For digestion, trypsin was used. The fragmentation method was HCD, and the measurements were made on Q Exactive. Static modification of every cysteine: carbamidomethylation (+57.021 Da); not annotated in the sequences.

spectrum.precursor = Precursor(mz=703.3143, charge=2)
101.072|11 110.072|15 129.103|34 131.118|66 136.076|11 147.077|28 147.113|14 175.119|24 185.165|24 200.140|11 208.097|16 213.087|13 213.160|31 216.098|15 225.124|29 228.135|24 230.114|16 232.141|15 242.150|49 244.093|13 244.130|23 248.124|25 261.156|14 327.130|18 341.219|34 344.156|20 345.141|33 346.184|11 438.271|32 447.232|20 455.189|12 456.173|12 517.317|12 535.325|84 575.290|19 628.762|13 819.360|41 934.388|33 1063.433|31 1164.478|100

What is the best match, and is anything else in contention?
#1 LQTEDDEQTNGR, 0.99

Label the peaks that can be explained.
1164.478 [y10], 242.150 [b2], 819.360 [y7], 934.388 [y8], 1063.433 [y9], 225.124 [b2-NH3], 175.119 [y1], 344.156 [y6-NH3^2], 447.232 [y4], 575.290 [y5], 232.141 [y2], 346.184 [y3], 101.072 [Q immonium]